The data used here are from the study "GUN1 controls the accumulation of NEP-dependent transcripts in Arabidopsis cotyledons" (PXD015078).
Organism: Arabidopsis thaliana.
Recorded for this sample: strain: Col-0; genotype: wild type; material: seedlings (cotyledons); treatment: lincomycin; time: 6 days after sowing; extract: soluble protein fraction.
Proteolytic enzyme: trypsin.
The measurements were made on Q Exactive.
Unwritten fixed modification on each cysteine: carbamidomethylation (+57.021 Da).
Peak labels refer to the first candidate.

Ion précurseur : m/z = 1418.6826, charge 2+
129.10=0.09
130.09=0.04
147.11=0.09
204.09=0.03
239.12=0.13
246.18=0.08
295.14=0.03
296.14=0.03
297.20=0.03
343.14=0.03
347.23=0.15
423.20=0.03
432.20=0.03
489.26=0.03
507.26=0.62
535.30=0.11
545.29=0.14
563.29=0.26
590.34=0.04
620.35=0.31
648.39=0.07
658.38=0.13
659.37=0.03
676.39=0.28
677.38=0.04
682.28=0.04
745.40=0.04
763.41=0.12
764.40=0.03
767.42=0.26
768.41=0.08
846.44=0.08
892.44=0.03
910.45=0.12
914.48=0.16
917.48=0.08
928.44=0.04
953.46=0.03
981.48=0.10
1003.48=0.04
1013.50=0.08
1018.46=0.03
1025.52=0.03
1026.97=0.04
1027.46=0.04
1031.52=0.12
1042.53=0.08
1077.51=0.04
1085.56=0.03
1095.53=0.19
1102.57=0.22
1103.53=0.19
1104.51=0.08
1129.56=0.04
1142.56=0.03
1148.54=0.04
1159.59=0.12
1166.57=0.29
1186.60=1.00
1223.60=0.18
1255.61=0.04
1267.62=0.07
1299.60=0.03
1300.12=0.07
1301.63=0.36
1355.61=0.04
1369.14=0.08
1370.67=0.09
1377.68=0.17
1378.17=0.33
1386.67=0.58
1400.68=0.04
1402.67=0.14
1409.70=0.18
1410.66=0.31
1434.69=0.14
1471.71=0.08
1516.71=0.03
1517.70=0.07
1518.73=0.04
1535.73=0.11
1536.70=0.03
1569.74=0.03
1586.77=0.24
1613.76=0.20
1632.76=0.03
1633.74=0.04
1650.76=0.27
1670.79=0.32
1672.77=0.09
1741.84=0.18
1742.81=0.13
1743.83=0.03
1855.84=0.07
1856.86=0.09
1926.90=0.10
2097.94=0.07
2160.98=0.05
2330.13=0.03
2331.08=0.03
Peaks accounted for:
- 147.11: y1 +K
- 246.18: y2 +V
- 347.23: y3 +T
- 507.26: y4 +C
- 620.35: y5 +I
- 767.42: y6 +F
- 914.48: y7 +F
- 1042.53: y8 +Q
- 1129.56: y9 +S
- 1186.60: y10 +G
- 1301.63: y11 +N[+0.9840]
- 1402.67: y12 +T
- 1516.71: y13 +N
- 1613.76: y14 +P
- 1670.79: y15 +G
- 1741.84: y16 +A
- 1855.84: y17 +N
- 928.44: y17^2+
- 1926.90: y18 +A
- 2160.98: y20 +SM[+15.9949]
- 1299.60: y25^2+
- 239.12: b2 +HT
- 296.14: b3 +G
- 563.29: b6 +PGI
- 676.39: b7 +L
- 763.41: b8 +S
- 910.45: b9 +M[+15.9949]
- 981.48: b10 +A
- 1095.53: b11 +N
- 1166.57: b12 +A
- 1223.60: b13 +G
- 1434.69: b15 +PN
- 1535.73: b16 +T
- 1650.76: b17 +N[+0.9840]
- 2330.13: b23
- 129.10: y1-18
- 130.09: y1-17
- 489.26: y4-18
- 1025.52: y8-17
- 432.20: b5-18
- 545.29: b6-18
- 658.38: b7-18
- 745.40: b8-18
- 892.44: b9-18
- 917.48: b10-64
- 1031.52: b11-64
- 1077.51: b11-18
- 1102.57: b12-64
- 1148.54: b12-18
- 1159.59: b13-64
- 1517.70: b16-18
- 1586.77: b17-64
- 1632.76: b17-18
- 1633.74: b17-17
- 1026.97: b21-17^2+
- 535.30: a6
- 648.39: a7
- 1386.67: precursor-64^2+
- 295.14: FF internal
- 1856.86: y17 isotope
Potential peptides:
1) HTGPGILSM[+15.9949]ANAGPNTN[+0.9840]GSQFFICTVK: secure, 99%
Chemical formula: C122H190N34O40S2 | Theoretical neutral mass: 2835.3320 Da | Mass error: +6.6 ppm | Cleavages seen: 23 of 26